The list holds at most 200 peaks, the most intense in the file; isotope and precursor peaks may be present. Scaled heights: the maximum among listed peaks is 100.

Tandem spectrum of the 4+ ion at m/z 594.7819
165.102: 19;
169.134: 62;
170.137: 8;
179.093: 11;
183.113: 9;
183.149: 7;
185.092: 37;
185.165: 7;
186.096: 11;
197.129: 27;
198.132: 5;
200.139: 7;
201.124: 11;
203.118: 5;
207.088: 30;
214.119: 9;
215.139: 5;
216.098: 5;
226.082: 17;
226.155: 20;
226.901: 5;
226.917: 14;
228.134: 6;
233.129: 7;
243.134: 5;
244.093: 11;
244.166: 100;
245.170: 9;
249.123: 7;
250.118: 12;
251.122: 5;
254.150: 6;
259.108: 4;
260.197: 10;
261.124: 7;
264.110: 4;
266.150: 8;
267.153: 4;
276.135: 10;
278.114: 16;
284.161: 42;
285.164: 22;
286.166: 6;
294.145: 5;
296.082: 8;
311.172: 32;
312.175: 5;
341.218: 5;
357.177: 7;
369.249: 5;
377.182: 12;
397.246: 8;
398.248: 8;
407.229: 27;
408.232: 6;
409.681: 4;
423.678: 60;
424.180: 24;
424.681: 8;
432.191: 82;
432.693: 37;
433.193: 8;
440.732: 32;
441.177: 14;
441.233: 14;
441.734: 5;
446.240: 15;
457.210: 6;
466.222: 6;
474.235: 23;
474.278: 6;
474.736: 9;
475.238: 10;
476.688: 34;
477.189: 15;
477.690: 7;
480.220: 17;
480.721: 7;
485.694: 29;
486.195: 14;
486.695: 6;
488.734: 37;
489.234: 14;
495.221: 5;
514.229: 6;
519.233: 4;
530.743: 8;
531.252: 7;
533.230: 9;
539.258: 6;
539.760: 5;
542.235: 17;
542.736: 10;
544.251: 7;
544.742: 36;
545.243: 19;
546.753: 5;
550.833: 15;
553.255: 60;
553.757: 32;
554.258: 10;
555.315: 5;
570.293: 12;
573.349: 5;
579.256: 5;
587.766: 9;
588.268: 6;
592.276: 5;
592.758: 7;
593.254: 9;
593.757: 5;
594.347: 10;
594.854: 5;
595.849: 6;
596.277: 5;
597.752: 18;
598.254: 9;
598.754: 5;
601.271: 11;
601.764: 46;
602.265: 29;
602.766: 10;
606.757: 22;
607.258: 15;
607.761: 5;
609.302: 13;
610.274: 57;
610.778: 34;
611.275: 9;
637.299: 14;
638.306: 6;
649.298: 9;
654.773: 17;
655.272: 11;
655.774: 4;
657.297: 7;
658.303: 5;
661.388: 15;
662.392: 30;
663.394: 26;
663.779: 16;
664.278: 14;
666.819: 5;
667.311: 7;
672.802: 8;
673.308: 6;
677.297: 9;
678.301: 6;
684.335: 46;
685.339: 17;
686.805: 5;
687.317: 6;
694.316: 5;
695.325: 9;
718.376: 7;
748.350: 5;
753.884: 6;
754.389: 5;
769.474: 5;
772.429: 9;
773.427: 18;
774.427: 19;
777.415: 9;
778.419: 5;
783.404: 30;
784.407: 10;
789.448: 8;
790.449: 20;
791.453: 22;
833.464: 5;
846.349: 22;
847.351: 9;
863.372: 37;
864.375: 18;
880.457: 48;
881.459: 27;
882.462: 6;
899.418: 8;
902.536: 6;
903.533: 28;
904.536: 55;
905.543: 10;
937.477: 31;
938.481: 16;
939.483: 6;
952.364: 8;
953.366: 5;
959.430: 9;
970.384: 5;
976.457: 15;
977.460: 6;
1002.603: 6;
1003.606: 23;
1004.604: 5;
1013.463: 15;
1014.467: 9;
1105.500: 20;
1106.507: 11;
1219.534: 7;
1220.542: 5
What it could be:
1. C[Carbamidomethyl]H[Oxidation]GERQADIENLGPVNYYPK [70%]
Explained peaks: 226.155 (y2-18); 244.166 (y2); 245.170 (y2+i); 254.150 (internal-GPV); 296.082 (b2-18); 311.172 (internal-PVN); 312.175 (internal-PVN+i); 357.177 (internal-IEN); 377.182 (internal-VNY); 407.229 (y3); 408.232 (y3+i); 440.732 (y7^2); 441.177 (internal-NYY); 441.233 (y7^2+i); 441.734 (y7^2+2i); 474.235 (internal-PVNY); 475.238 (internal-PVNY+i); 476.688 (b8-18^2); 477.189 (b8-18^2+i); 477.690 (b8-18^2+2i); 485.694 (b8^2); 486.195 (b8^2+i); 486.695 (b8^2+2i); 533.230 (b9-18^2); 542.235 (b9^2); 542.736 (b9^2+i); 570.293 (y4); 597.752 (b10-18^2); 598.254 (b10-18^2+i); 598.754 (b10-18^2+2i); 606.757 (b10^2); 607.258 (b10^2+i); 607.761 (b10^2+2i); 637.299 (internal-PVNYY); 638.306 (internal-PVNYY+i); 654.773 (b11-18^2); 655.272 (b11-18^2+i); 655.774 (b11-18^2+2i); 657.297 (b17^3); 663.779 (b11^2); 664.278 (b11^2+i); 667.311 (y5-17); 684.335 (y5); 685.339 (y5+i); 783.404 (y6); 784.407 (y6+i); 880.457 (y7); 881.459 (y7+i); 882.462 (y7+2i); 937.477 (y8); 938.481 (y8+i); 939.483 (y8+2i); 952.364 (b8-18); 953.366 (b8-18+i); 970.384 (b8)

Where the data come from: The biological source of the sample is Doryteuthis pealeii. The proteins underwent trypsin digestion. Instrument: Orbitrap Exploris 480 (fragmentation by HCD).